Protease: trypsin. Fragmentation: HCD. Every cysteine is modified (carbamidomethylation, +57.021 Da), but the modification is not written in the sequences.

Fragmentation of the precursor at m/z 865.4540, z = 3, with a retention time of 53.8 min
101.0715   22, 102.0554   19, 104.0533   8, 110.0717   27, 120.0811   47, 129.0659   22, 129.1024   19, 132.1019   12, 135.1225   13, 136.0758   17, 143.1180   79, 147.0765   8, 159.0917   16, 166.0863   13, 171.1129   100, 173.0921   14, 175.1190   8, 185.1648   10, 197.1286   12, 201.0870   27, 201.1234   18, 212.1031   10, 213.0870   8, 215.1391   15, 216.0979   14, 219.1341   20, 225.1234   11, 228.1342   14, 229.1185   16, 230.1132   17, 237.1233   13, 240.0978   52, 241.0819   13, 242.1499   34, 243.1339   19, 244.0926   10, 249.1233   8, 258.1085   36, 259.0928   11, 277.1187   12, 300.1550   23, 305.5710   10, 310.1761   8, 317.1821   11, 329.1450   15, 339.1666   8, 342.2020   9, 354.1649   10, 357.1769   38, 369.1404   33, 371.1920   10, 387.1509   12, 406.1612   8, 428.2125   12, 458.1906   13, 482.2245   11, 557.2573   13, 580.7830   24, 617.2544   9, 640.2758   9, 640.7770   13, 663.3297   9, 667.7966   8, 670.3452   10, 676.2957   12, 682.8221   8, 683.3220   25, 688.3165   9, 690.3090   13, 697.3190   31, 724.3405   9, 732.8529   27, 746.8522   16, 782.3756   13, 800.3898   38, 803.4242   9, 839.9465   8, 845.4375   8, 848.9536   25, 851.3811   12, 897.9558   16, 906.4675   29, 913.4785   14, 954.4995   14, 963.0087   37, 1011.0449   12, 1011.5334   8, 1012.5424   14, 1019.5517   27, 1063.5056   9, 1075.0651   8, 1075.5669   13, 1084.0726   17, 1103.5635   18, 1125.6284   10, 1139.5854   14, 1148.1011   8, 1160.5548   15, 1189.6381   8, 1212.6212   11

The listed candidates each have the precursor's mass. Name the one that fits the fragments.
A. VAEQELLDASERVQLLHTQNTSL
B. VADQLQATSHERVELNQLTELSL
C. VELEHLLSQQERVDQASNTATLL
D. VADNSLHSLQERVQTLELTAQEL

A, that is, VAEQELLDASERVQLLHTQNTSL.

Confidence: confident, 99%
Identified fragments: Imm-Q at 101.0715, Imm-E at 102.0554, Imm-H at 110.0717, y1 at 132.1019, a2 at 143.1180, b2 at 171.1129, y2-H2O at 201.1234, y2 at 219.1341, b3 at 300.1550, AEQ internal at 329.1450, LLD internal at 342.2020, EQE-H2O internal at 369.1404, QEL internal at 371.1920, EQE internal at 387.1509, b4 at 428.2125, AEQE internal at 458.1906, b5 at 557.2573, y6 at 663.3297, b6 at 670.3452, y7-H2O at 782.3756, y7 at 800.3898, y15-H2O 2+ at 839.9465, y15 2+ at 848.9536, y16-NH3 2+ at 897.9558, y16 2+ at 906.4675, y8 at 913.4785, y17-NH3 2+ at 954.4995, y17 2+ at 963.0087, y18-NH3 2+ at 1011.0449, y18 2+ at 1019.5517, y19-H2O 2+ at 1075.0651, y19-NH3 2+ at 1075.5669, y19 2+ at 1084.0726, y20-NH3 2+ at 1139.5854, y20 2+ at 1148.1011, y21 2+ at 1212.6212